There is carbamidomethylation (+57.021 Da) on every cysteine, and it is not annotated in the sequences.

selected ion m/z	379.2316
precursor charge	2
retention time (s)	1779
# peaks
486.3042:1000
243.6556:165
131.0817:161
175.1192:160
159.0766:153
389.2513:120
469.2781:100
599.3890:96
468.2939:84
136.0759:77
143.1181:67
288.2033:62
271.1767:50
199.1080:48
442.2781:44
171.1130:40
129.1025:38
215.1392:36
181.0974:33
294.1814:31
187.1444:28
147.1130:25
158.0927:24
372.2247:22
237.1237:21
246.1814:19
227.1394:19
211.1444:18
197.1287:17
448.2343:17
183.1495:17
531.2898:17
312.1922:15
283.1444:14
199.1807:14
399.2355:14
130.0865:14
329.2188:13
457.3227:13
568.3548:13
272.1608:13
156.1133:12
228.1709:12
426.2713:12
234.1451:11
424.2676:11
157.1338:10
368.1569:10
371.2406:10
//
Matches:
* SAIPTIR, confident
Molecular formula: C33H60N10O10
Error: -1.0 ppm
Bonds covered: 5 of 6
Labelled peaks:
a2: 131.0817
y1-NH3: 158.0927
b2: 159.0766
PT-CO internal: 171.1130
y1: 175.1192
PT-H2O internal: 181.0974
IP-CO internal: 183.1495
TI-CO internal: 187.1444
TI-H2O internal: 197.1287
PT internal: 199.1080
IP internal: 211.1444
TI internal: 215.1392
y4²⁺: 243.6556
y2-NH3: 271.1767
b3: 272.1608
y2: 288.2033
IPT-H2O internal: 294.1814
IPT internal: 312.1922
y3-H2O: 371.2406
y3-NH3: 372.2247
y3: 389.2513
y4-H2O: 468.2939
y4-NH3: 469.2781
y4: 486.3042
y5: 599.3890

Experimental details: Organisms in this study: Sulfurospirillum multivorans and Sulfurospirillum cavolei NBRC 109482. The digest was prepared with trypsin. MS instrument: Orbitrap Fusion | fragmentation: HCD.